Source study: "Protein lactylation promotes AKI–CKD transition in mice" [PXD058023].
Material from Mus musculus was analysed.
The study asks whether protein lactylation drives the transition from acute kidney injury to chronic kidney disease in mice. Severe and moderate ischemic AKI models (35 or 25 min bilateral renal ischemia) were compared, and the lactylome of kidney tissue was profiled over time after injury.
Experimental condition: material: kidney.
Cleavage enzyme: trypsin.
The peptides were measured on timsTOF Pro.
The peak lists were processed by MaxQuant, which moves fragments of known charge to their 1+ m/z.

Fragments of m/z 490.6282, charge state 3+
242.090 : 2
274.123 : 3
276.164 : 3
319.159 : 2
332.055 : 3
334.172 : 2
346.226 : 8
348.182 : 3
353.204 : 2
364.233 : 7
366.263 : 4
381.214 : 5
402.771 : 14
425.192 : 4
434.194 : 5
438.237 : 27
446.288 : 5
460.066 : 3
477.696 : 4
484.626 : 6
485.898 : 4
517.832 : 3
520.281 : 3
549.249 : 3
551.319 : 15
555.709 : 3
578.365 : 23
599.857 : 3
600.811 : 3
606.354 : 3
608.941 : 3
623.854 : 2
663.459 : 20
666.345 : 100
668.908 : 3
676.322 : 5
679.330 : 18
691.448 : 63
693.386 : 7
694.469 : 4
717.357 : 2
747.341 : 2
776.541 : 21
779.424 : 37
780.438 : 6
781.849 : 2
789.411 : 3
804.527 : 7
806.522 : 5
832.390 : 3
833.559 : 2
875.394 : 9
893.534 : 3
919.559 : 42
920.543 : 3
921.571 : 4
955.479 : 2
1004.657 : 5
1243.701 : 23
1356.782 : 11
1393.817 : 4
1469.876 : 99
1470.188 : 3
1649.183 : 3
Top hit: LIHK[hydroxyisobutyryl]IIDLGYAK, 90%
PTMs: hydroxyisobutyrylation on K4 | Monoisotopic mass: 1468.8654 Da | Precursor mass error: -1.8 ppm | Backbone bonds with an ion: 9 of 11 | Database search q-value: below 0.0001 | Protein match: Inhibitor of nuclear factor kappa-B kinase subunit beta (Ikbkb, O88351) | Residues: 160-171
Explained peaks: 381.214 [y3], 438.237 [y4], 551.319 [y5], 276.164 [y5^2], 666.345 [y6], 779.424 [y7], 1243.701 [y10], 1356.782 [y11], 364.233 [b3], 578.365 [b4], 691.448 [b5], 346.226 [b5^2], 804.527 [b6], 402.771 [b6^2], 919.559 [b7], 776.541 [a6], 484.626 [precursor-H2O^3], 1469.876 [precursor]